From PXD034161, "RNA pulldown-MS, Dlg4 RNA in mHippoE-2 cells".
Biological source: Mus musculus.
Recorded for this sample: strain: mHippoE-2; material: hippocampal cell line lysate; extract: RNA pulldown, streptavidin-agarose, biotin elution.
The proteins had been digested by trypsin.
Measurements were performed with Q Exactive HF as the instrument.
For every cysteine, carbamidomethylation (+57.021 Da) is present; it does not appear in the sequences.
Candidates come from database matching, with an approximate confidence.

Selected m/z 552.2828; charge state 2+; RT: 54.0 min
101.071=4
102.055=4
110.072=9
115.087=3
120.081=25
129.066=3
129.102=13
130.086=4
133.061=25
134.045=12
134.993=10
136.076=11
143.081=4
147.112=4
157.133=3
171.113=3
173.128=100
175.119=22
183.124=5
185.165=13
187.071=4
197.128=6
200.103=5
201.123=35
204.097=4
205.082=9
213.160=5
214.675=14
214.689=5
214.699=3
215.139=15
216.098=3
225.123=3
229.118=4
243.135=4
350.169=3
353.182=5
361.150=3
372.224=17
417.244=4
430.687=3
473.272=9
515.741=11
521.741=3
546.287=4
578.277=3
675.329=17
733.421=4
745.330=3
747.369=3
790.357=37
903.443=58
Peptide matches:
1) SILDEELQ[+0.9840]R	almost certain
Theoretical neutral mass: 1102.5506 Da | Matched intensity: 53% | Cleavages seen: 6 of 8 | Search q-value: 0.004 | Protein's organism: Mus musculus | Observed mass: 1102.551 Da
Fragment assignments: {"imm. E": 102.055, "a2": 173.128, "y1": 175.119, "b2": 201.123, "int EL-28": 215.139, "int EL-18": 225.123, "int LD": 229.118, "int EL": 243.135, "y3": 417.244, "y4": 546.287, "y5": 675.329, "y6": 790.357, "y7": 903.443}